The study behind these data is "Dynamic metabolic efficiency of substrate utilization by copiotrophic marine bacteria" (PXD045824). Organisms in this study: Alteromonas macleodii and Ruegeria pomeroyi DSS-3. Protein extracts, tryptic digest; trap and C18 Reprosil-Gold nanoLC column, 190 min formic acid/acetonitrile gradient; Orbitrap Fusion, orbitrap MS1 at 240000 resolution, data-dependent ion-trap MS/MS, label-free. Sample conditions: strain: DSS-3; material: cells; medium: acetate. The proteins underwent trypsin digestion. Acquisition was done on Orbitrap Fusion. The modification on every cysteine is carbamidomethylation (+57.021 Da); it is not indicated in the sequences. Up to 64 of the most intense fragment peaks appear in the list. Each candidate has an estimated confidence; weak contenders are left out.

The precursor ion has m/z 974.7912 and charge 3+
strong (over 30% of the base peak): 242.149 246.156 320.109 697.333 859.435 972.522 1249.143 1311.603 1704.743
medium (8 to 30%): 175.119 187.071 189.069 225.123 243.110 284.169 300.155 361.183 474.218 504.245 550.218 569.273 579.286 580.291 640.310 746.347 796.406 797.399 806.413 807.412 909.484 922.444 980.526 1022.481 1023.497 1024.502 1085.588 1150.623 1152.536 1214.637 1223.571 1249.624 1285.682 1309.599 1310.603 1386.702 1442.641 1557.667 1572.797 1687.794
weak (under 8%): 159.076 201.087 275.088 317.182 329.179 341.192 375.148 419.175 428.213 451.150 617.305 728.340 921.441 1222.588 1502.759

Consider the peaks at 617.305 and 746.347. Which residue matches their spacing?
Spacing 129.042 -> glutamate (E), residue mass 129.043.

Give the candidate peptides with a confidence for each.
MGMMVTQNQTIDADTAELIIEEFGHK
Match confidence: 0.99

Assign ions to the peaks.
y2 284.169, y3 341.192, y5 617.305, y6 746.347, y7 859.435, y8 972.522, y9 1085.588, y10 1214.637, y11 1285.682, y12 1386.702, y14 1572.797, y15 1687.794, b2 189.069, b3 320.109, b4 451.150, b5 550.218, y5-18(2+) 300.155, y6-18 728.340, int. VTQ 329.179, int. GMMV 419.175

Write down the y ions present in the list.
y2, y3, y5, y6, y7, y8, y9, y10, y11, y12, y14 and y15.

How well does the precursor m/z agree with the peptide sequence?
The m/z should be 974.7942 in theory, so the error is -3.1 ppm.